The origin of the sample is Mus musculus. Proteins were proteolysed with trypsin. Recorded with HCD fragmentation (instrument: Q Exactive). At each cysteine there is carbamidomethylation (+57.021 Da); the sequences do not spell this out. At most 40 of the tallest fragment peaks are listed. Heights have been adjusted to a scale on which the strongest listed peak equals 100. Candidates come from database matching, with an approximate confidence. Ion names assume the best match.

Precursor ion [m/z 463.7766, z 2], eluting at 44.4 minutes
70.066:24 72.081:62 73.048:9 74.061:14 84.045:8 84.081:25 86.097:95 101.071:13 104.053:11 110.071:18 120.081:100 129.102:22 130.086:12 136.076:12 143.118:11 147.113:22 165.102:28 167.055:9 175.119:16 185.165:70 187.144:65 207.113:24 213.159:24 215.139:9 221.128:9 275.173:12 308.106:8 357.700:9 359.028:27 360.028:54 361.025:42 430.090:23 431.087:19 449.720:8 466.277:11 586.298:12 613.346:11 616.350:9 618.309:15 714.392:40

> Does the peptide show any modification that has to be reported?
Modifications to report: none.

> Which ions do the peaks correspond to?
147.113 -> y1 +K, 466.277 -> y3 +YR, 613.346 -> y4 +F, 714.392 -> y5 +T, 357.700 -> y5(2+), 213.159 -> b2 +VL, 129.102 -> y1-H2O, 130.086 -> y1-NH3, 185.165 -> a2, 187.144 -> internal-LT-CO, 215.139 -> internal-LT, 72.081 -> imm V, 74.061 -> imm T, 84.081 -> imm K-NH3, 86.097 -> imm L/I, 120.081 -> imm F, 136.076 -> imm Y

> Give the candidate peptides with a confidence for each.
{"VLTFYRK": 0.95}

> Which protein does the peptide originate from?
Heat shock 70 kDa protein 4 (Hspa4, Q61316), residues 431 to 437.

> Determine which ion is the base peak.
m/z 120.081 is labelled imm F, which refers to the immonium ion of phenylalanine.

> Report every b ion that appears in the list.
b2.

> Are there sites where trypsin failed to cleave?
1, namely after R6.